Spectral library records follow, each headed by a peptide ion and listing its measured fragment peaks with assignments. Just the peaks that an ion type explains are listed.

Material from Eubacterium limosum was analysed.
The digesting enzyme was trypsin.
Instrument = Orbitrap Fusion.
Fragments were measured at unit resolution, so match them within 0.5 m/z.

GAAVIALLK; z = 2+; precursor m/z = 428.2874
- ion 147.09: 8 "y1"
- ion 200.14: 23 "b3"
- ion 260.17: 13 "y2"
- ion 271.19: 27 "a4"
- ion 299.13: 54 "b4"
- ion 364.35: 51 "y7++"
- ion 373.38: 13 "y3"
- ion 412.21: 25 "b5"
- ion 419.55: 36 "p-H2O++"
- ion 444.36: 29 "y4"
- ion 445.32: 6 "y4 isotope"
- ion 483.19: 10 "b6"
- ion 557.30: 100 "y5"
- ion 558.32: 27 "y5 isotope"
- ion 596.37: 18 "b7"
- ion 597.35: 3 "b7 isotope"
- ion 656.39: 40 "y6"
- ion 657.42: 15 "y6 isotope"
- ion 709.47: 21 "b8"
- ion 727.48: 55 "y7"
- ion 728.44: 23 "y7 isotope"
Confidence in the match: very high

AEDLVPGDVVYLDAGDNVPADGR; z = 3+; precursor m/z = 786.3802
- ion 500.23: 5 "a5"
- ion 510.27: 4 "b5-H2O"
- ion 515.17: 37 "y5"
- ion 516.17: 9 "y5 isotope"
- ion 528.26: 28 "b5"
- ion 529.27: 5 "b5 isotope"
- ion 614.27: 3 "y6"
- ion 681.89: 5 "y13++"
- ion 906.82: 9 "y18-H2O++ or y18-NH3++"
- ion 915.55: 100 "y18++"
- ion 922.10: 47 "b18++"
- ion 965.24: 9 "y19++"
- ion 995.55: 2 "b10"
- ion 1054.54: 2 "b21-H2O++"
- ion 1079.04: 2 "y21++"
- ion 1092.12: 2 "b22++"
- ion 1158.47: 2 "b11"
Confidence in the match: very high

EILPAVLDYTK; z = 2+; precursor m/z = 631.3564
- ion 215.19: 9 "a2"
- ion 243.18: 11 "b2"
- ion 338.12: 15 "b3-H2O"
- ion 356.17: 15 "b3"
- ion 357.15: 2 "b3 isotope"
- ion 411.18: 5 "y3"
- ion 435.16: 4 "b4-H2O"
- ion 453.71: 75 "y8++"
- ion 506.26: 13 "b5-H2O"
- ion 507.28: 4 "b5-H2O isotope"
- ion 510.44: 36 "y9++"
- ion 526.23: 21 "y4"
- ion 527.09: 5 "y4 isotope"
- ion 605.33: 62 "b6-H2O"
- ion 606.33: 13 "b6-H2O isotope"
- ion 639.30: 85 "y5"
- ion 640.30: 16 "y5 isotope"
- ion 718.42: 9 "b7-H2O"
- ion 719.36: 3 "b7-H2O isotope"
- ion 736.37: 3 "b7"
- ion 738.47: 11 "y6"
- ion 739.48: 4 "y6 isotope"
- ion 809.35: 4 "y7"
- ion 810.29: 2 "y7 isotope"
- ion 906.47: 100 "y8"
- ion 907.45: 47 "y8 isotope"
- ion 1019.57: 18 "y9"
- ion 1020.43: 7 "y9 isotope"
Confidence in the match: very high

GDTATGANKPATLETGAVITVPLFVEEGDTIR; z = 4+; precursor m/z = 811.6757
- ion 389.18: 12 "y3"
- ion 504.34: 24 "y4"
- ion 561.34: 46 "y5"
- ion 638.48: 60 "y11++"
- ion 664.36: 19 "b14++"
- ion 688.05: 55 "y12++ or b8"
- ion 690.33: 26 "y6"
- ion 715.06: 43 "b15++"
- ion 738.52: 21 "y13++"
- ion 743.59: 18 "b16++"
- ion 770.12: 28 "b17-H2O++"
- ion 778.99: 47 "b17++"
- ion 795.09: 43 "y14++"
- ion 819.48: 47 "y7"
- ion 820.38: 15 "y7 isotope"
- ion 828.51: 59 "b18++"
- ion 876.16: 16 "b19-H2O++"
- ion 885.22: 68 "b19++"
- ion 908.63: 31 "y17++"
- ion 918.34: 15 "y8"
- ion 926.69: 28 "b20-H2O++"
- ion 935.68: 100 "b20++"
- ion 967.57: 21 "b11-NH3 or y28+++"
- ion 984.94: 40 "b21++"
- ion 1023.80: 31 "y19++"
- ion 1065.45: 13 "y9"
- ion 1090.27: 22 "b23++"
- ion 1163.69: 21 "b24++"
- ion 1275.65: 33 "y11"
- ion 1276.64: 20 "y11 isotope"
Confidence in the match: very high